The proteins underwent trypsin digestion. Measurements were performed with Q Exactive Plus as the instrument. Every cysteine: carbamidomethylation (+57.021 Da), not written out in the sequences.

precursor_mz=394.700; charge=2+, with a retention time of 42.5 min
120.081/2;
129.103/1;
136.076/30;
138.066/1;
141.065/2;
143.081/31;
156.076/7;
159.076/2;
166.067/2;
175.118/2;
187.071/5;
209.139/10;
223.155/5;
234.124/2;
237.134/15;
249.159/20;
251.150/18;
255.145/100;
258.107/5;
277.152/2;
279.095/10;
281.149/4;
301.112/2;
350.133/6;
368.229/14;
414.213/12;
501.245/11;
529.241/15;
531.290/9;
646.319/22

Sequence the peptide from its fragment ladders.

The uncharged mass of the precursor at m/z 394.700 (2+) is 787.385 Da.

y-ion series, C-terminus onward, starting at 19.018 (water plus a proton):
y2 255.145: +236.127 = tentatively H + V, order unknown
y3 368.229: +113.084 = L/I
y4 531.290: +163.061 = Y
y5 646.319: +115.029 = D
What is left from the last y ion to MH+: 142.07 = tentatively A + A

b series | from N-terminus | start H+ (1.007):
b2 143.081: +142.074 = tentatively A + A
b3 258.107: +115.026 = D

Together the steps give [142.074 Da]DYL[236.127 Da], with each open stretch written as its mass. Any L could be I.

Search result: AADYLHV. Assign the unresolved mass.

- AA: calculated 142.074, observed 142.074
- HV: calculated 236.127, observed 236.127
Its calculated mass is 787.386 Da, and the precursor gives 787.385.

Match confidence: fairly high
Fragment ions: 136.076: Y immonium, 143.081: b2, 159.076: AD-CO internal, 187.071: AD internal, 223.155: LH-CO internal, 237.134: y2-H2O, 249.159: YL-CO internal, 251.150: LH internal, 255.145: y2, 258.107: b3, 277.152: YL internal, 279.095: DY internal, 350.133: ADY internal, 368.229: y3, 414.213: YLH internal, 529.241: DYLH internal, 531.290: y4, 646.319: y5